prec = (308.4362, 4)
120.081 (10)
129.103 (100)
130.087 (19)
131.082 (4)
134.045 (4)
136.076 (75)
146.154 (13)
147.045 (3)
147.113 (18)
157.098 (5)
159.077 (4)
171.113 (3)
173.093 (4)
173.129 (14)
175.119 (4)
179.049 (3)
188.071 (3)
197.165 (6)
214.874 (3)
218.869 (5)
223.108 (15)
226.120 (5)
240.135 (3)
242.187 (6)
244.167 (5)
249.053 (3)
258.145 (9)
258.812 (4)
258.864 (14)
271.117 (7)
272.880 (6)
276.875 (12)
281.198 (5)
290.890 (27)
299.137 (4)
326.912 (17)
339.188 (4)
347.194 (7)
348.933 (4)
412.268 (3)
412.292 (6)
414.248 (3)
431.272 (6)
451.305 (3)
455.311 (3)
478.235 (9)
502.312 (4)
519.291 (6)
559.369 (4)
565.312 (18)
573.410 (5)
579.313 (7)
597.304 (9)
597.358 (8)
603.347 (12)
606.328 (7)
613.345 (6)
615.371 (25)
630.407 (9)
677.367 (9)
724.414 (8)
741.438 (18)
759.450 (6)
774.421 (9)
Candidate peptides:
1) KIKSPAKMAEK (almost certain, 99%)
Modifications: none
Mass error: -0.7 ppm
Share of listed intensity explained: 30%
Bond coverage: 7 of 10
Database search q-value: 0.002
Source protein: Regulator of G-protein signaling 5 (RGS5, O15539)
Location: 102-112
Precursor neutral mass: 1229.716 Da
Stretches of unproven order: K1-I2, K3-S4, A9-E10
Ion assignments:
y1-H2O+	129.103
y1-NH3+	130.087
y1+	147.113
b2+	242.187
y2-H2O+	258.145
y7+++	258.812
y6++	339.188
y3+	347.194
y4+	478.235
y5+	606.328
y6+	677.367
y7+	774.421

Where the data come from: Species sampled: Homo sapiens. Recorded for this sample: material: lung tumor tissue; clinical group: non-small cell lung carcinoma; extract: MHC class I immunoprecipitation (W6/32), eluted peptides. Digestion enzyme: none used. Spectra were acquired on orbitrap.